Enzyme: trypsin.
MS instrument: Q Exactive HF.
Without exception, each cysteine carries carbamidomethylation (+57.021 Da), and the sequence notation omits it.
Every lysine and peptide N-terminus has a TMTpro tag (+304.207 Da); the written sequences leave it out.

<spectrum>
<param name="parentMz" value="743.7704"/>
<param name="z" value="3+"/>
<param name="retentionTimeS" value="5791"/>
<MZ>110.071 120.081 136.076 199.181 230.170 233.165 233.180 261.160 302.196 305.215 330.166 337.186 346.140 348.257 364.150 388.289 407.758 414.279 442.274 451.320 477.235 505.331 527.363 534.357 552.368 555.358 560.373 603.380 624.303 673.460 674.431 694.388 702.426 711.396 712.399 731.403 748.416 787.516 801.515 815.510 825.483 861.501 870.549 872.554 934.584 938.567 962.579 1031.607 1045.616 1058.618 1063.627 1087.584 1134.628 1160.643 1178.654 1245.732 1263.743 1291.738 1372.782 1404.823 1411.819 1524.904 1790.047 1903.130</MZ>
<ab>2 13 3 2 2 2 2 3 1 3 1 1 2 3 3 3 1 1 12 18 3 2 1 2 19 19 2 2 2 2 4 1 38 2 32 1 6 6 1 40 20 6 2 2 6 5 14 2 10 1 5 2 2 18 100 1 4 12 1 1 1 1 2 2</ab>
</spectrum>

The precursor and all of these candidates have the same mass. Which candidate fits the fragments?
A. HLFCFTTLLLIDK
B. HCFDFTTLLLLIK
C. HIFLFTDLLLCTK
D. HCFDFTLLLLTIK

Answer: C
Matches (b and y ions) = 5 for A, 2 for B, 14 for C and 2 for D.

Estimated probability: 99%
Marked peaks:
110.071 → imm. H
120.081 → imm. F
233.165 → IF-CO internal
261.160 → IF internal
305.215 → cleaved tag
330.166 → TDL internal
346.140 → FTD-H2O internal
364.150 → FTD internal
414.279 → a1
442.274 → b1
451.320 → y1
477.235 → LFTD internal
527.363 → a2
534.357 → y2-H2O
552.368 → y2
555.358 → b2
674.431 → a3
694.388 → y3-H2O
702.426 → b3
712.399 → y3
787.516 → a4
815.510 → b4
825.483 → y4
934.584 → a5
938.567 → y5
962.579 → b5
1045.616 → b6-H2O
1063.627 → b6
1160.643 → b7-H2O
1178.654 → b7
1263.743 → a8
1291.738 → b8
1404.823 → b9